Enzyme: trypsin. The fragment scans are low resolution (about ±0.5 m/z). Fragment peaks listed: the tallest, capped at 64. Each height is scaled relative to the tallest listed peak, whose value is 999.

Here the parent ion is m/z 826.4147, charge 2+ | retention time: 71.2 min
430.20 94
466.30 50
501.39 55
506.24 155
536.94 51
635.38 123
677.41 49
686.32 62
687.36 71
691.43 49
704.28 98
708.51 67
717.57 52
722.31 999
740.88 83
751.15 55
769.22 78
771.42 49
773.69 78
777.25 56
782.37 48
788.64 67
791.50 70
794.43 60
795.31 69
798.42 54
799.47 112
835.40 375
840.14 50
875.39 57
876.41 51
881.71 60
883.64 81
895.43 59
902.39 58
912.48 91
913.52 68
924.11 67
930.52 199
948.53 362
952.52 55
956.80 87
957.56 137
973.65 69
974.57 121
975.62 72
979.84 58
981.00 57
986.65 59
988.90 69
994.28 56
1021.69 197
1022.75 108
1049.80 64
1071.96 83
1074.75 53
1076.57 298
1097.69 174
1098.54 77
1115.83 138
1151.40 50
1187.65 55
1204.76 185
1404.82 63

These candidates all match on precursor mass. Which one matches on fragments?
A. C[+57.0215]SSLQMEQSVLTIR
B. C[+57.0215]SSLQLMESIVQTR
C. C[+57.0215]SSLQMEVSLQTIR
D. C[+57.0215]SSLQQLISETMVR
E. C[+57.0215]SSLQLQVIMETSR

Option D.

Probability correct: 0.99
Peak assignments: y4 (506.24); y5 (635.38); y6 (722.31); y7 (835.40); y8 (948.53); y9 (1076.57); y10 (1204.76); y12 (1404.82); b6 (704.28); y10-NH3 (1187.65); b4-H2O (430.20); b6-H2O (686.32); b6-NH3 (687.36); b7-H2O (799.47); b8-H2O (912.48); b8 or y8-H2O (930.52)